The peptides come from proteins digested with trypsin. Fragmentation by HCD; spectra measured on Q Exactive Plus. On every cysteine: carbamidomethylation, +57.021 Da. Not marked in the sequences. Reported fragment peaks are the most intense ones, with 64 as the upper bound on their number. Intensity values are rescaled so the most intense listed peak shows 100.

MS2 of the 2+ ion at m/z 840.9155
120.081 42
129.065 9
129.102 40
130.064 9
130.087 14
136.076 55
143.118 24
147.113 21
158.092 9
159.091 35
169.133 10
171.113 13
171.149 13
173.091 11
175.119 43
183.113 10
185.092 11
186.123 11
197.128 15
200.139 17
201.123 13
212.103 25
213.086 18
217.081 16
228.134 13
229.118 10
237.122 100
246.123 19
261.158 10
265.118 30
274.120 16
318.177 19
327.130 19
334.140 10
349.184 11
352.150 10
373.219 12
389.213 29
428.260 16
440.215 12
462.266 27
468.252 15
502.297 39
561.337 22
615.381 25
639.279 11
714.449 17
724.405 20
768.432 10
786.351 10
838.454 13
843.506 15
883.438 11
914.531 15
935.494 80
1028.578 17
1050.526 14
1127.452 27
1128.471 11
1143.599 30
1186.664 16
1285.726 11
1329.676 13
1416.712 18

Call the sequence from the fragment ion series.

The precursor ion (m/z 840.9155, charge 2+) has a neutral mass of 1679.816 Da.

y ladder, starting at 19.018 for water plus a proton, read from the C-terminus:
y1 147.113: +128.095 = K
y2 261.158: +114.045 = N
y3 318.177: +57.019 = G
y4 389.213: +71.036 = A
y5 502.297: +113.084 = L/I
y6 615.381: +113.084 = L/I
y7 714.449: +99.068 = V
y9 914.531: +200.082 = a gap that fits A + E (order open)
y10 1028.578: +114.047 = N
y11 1143.599: +115.021 = D
y12 1329.676: +186.077 = W
y13 1416.712: +87.036 = S
Delta mass, final y ion to intact peptide (MH+): 264.11 = a gap that fits T + Y (order open)

b ladder as read from the N-terminus, with a proton (1.007) as the base:
b2 265.118: +264.111 = a gap that fits T + Y (order open)
b3 352.150: +87.032 = S

Result: [264.111]SWDN[200.082]VLLAGNK, incomplete where a mass is shown. Any L could be I.

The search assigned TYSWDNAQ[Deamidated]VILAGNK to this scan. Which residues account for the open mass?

The gap of 264.111 is TY, calculated 264.111.
The gap of 200.082 is AQ[Deamidated], calculated 200.080.
Peptide mass: 1679.816 Da (calculated).

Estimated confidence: confident
Ions assigned: 237.122 a2 | 136.076 Y immonium | 129.102 y1-H2O | 502.297 y5 | 159.091 W immonium | 1143.599 y11 | 265.118 b2 | 389.213 y4 | 615.381 y6 | 147.113 y1 | 318.177 y3 | 1416.712 y13 | 1028.578 y10 | 714.449 y7 | 914.531 y9 | 130.087 y1-NH3 | 1329.676 y12 | 261.158 y2 | 352.150 b3 | 334.140 b3-H2O